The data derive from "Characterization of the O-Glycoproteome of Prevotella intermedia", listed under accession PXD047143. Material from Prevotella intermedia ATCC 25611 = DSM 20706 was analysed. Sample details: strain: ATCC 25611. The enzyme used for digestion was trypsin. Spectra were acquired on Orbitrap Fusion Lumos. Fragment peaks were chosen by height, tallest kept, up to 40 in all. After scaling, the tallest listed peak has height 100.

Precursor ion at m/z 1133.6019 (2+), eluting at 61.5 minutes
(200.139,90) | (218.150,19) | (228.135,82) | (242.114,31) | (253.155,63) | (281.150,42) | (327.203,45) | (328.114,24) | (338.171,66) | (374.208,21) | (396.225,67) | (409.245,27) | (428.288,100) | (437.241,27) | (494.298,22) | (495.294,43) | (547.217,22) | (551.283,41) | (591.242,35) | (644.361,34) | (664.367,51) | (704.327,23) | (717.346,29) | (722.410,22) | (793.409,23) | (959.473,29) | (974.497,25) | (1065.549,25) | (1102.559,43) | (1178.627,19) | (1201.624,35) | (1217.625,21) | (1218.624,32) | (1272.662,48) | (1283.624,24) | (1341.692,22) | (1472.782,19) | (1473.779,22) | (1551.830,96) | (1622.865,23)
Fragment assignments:
- 494.298: y4
- 722.410: y6 +EV
- 1065.549: y9 +DDI
- 1178.627: y10 +I
- 1341.692: y11 +Y
- 1551.830: y13 +PI
- 1622.865: y14 +A
- 228.135: b2 +NI
- 327.203: b3 +V
- 396.225: b4-H2O
- 495.294: b5-H2O
- 200.139: a2
- 374.208: PIY internal
- 717.346: PIYIDD internal
Proposed peptide: NIVSVMAPIYIDDIEVFTVK (confidence 90%)
Monoisotopic mass: 2265.1967 Da; Matched intensity: 40%; Cleavages seen: 9 of 19; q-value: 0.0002; Precursor neutral mass: 2265.189 Da; Cleavage: one end was not made by the enzyme; Residues the ladder does not order: N1-I2, S4-M6, P8-I9, D12-I14, E15-V16, F17-K20